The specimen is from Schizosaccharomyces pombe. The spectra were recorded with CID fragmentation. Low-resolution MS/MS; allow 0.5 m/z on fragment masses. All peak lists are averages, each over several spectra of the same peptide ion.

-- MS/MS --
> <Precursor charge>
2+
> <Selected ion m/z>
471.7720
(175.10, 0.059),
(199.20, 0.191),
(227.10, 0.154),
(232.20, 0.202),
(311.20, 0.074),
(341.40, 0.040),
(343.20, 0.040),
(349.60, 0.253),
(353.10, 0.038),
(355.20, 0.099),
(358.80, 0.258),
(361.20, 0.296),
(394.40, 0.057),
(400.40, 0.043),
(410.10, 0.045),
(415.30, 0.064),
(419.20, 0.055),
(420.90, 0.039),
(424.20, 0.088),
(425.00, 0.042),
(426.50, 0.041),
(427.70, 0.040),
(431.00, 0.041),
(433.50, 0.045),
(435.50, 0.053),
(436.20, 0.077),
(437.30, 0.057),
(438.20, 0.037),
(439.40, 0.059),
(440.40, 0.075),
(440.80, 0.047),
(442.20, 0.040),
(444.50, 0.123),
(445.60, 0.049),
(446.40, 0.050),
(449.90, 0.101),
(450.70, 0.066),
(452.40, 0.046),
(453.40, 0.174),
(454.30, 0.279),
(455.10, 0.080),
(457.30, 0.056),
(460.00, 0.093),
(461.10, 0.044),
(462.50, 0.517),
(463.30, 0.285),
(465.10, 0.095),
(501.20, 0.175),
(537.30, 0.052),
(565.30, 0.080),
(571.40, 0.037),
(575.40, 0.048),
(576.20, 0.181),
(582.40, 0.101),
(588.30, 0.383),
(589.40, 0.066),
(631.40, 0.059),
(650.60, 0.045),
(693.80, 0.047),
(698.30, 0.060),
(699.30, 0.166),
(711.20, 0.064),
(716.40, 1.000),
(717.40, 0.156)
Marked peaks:
175.10 → y1
232.20 → y2
361.20 → y3
588.30 → y5
716.40 → y6
358.80 → y6++
227.10 → b2
355.20 → b3
582.40 → b5
343.20 → y3-H2O
457.30 → y4-NH3
565.30 → b5-NH3
199.20 → a2
462.50 → precursor-H2O++
589.40 → y5 isotope
717.40 → y6 isotope
Best match: LIQNLEGR - firm
Explained intensity: 49%
Taxon: Schizosaccharomyces pombe